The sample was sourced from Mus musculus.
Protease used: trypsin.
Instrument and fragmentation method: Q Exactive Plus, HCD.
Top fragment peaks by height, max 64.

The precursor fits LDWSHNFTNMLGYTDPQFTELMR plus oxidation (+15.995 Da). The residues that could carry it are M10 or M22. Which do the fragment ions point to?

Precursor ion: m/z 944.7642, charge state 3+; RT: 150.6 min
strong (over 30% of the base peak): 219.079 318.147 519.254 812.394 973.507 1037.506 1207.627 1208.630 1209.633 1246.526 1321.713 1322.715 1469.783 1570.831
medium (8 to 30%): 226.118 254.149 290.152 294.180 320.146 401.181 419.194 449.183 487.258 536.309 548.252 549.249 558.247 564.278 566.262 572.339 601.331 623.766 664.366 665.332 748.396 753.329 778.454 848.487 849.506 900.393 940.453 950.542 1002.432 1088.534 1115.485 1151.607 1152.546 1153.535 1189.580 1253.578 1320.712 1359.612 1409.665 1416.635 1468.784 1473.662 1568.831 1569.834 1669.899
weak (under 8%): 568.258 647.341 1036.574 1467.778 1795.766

The assignment to M22 agrees with y8++ at 519.254, y8 at 1037.506 and b10 at 1246.526, while the assignment to M10 does not. The site of modification is M22; the peptide is LDWSHNFTNMLGYTDPQFTELM[Oxidation]R.

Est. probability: 0.99
Fragment assignments:
320.146 → b5++
487.258 → y8-CH4SO++
519.254 → y8++
558.247 → b9++
564.278 → y4
568.258 → y9-NH3++
601.331 → y5-CH4SO
623.766 → b10++
665.332 → y5
748.396 → y6-CH4SO
753.329 → b6
812.394 → y6
900.393 → b7
940.453 → y7
973.507 → y8-CH4SO
1002.432 → b17-NH3++
1037.506 → y8
1088.534 → y9-CH4SO
1115.485 → b9
1189.580 → y10-CH4SO
1246.526 → b10
1253.578 → y10
1359.612 → b11
1409.665 → y12-CH4SO
1416.635 → b12
1473.662 → y12
1795.766 → b15